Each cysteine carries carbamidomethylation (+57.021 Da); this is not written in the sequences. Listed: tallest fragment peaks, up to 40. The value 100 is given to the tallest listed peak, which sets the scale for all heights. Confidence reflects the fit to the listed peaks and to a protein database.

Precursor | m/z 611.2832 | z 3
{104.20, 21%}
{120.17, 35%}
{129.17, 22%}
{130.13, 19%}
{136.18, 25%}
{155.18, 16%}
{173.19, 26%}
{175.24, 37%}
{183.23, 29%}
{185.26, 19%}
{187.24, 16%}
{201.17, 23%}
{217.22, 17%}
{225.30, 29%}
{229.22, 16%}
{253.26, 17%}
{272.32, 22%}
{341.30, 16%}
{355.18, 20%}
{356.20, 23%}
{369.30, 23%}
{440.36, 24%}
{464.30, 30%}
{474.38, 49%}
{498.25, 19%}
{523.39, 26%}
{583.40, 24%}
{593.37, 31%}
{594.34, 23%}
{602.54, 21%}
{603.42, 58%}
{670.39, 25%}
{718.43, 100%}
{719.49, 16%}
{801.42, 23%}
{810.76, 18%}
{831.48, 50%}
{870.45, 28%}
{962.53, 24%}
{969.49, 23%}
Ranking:
#1 EAPN[Deamidated]GVATEMLDEGLER 0.80
Measured neutral mass: 1830.828 Da
Assignments:
immonium M: 104.20
a(2): 173.19
y(1): 175.24
b(2)-H2O: 183.23
b(2): 201.17
y(4): 474.38
y(5): 603.42
y(6): 718.43
y(6) 13C: 719.49
y(7): 831.48
b(9): 870.45
y(8): 962.53

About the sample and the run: The origin of the sample is Salmonella phage SPN3US. Experimental condition: material: cells; medium: M9CA medium with glucose. Enzyme: trypsin. The instrument used was Orbitrap Fusion Lumos. Fragment m/z values are accurate only to about 0.5.